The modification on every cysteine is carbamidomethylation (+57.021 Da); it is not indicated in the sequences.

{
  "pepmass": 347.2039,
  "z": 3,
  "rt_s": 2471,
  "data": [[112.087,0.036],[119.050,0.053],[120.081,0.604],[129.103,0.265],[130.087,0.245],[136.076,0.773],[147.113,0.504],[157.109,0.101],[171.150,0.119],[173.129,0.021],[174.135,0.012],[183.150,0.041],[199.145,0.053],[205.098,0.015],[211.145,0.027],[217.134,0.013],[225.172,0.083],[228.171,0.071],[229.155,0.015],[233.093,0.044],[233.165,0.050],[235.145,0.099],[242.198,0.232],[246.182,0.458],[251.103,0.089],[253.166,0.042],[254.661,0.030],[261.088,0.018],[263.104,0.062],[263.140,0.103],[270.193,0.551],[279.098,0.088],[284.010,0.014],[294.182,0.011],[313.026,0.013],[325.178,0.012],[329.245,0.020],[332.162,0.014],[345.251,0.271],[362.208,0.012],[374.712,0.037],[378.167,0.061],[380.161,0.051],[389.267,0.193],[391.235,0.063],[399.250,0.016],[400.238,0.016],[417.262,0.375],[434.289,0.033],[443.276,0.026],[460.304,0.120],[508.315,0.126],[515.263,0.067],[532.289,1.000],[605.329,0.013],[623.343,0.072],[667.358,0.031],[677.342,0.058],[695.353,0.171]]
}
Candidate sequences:
* RLFDYVVK [99%]
Formula: C50H78N12O12 | Theoretical neutral mass: 1038.5862 Da | Intensity explained: 89% | Cleavages seen: 6 of 7
Ions assigned: 147.113 [y1 +K]; 246.182 [y2 +V]; 345.251 [y3 +V]; 173.129 [y3++]; 508.315 [y4 +Y]; 254.661 [y4++]; 623.343 [y5 +D]; 270.193 [b2 +RL]; 417.262 [b3 +F]; 532.289 [b4 +D]; 695.353 [b5 +Y]; 129.103 [y1-H2O]; 130.087 [y1-NH3]; 228.171 [y2-H2O]; 229.155 [y2-NH3]; 605.329 [y5-H2O]; 253.166 [b2-NH3]; 399.250 [b3-H2O]; 400.238 [b3-NH3]; 515.263 [b4-NH3]; 677.342 [b5-H2O]; 242.198 [a2]; 389.267 [a3]; 667.358 [a5]; 171.150 [int(VV-CO)]; 199.145 [int(VV)]; 235.145 [int(YV-CO)]; 251.103 [int(DY-CO)]; 263.104 [int(FD)]; 263.140 [int(YV)]; 279.098 [int(DY)]; 362.208 [int(YVV)]; 378.167 [int(DYV)]; 112.087 [R-NH3 immonium]; 120.081 [F immonium]; 136.076 [Y immonium]

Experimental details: Organism of origin: Homo sapiens. The proteins had been digested by trypsin. Note that fragmentation was by HCD.